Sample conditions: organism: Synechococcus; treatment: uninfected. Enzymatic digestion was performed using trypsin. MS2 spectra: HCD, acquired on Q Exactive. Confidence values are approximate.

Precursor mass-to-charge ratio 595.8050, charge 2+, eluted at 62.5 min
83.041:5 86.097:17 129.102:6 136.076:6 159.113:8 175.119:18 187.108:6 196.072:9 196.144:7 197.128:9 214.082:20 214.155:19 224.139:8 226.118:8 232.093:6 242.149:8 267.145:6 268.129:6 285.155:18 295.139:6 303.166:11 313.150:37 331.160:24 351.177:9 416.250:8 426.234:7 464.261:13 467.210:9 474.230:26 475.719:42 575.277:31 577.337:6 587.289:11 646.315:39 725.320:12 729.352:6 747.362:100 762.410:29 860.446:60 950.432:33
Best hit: GSSVITATPSDR (confidence 99%)
Mods: none
Monoisotopic mass: 1189.5939 Da
Bonds covered: 7 of 11
Neutral mass: 1189.595 Da
Residues whose order the peaks leave open: G1-S3, P9-D11
Labelled peaks:
- y7, 747.362
- y8, 860.446
- y6, 646.315
- b4-18, 313.150
- y5, 575.277
- y4, 474.230
- b4, 331.160
- b3-18, 214.082
- y1, 175.119
- Imm-L/I, 86.097
- p-17^2, 587.289
- a4, 303.166
- int SV-28, 159.113
- b5-18, 426.234
- y7-18, 729.352
- int SV, 187.108
- b3, 232.093